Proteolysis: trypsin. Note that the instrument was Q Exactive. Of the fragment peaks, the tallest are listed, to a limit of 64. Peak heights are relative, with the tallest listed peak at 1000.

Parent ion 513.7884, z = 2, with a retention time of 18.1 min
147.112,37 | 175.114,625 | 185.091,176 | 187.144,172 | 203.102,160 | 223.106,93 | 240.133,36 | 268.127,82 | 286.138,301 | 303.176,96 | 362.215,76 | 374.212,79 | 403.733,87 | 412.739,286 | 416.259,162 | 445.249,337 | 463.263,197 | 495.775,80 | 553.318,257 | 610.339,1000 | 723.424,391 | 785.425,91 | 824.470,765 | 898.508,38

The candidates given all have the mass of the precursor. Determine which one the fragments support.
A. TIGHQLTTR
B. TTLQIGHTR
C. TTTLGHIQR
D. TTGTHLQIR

Choose C, TTTLGHIQR.

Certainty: almost certain
Labelled peaks: b2-18 185.091, b2 203.102, b3-18 286.138, y2 303.176, y6(2+) 362.215, y7-18(2+) 403.733, y7(2+) 412.739, y3 416.259, y8(2+) 463.263, y4 553.318, y5 610.339, y6 723.424, y7 824.470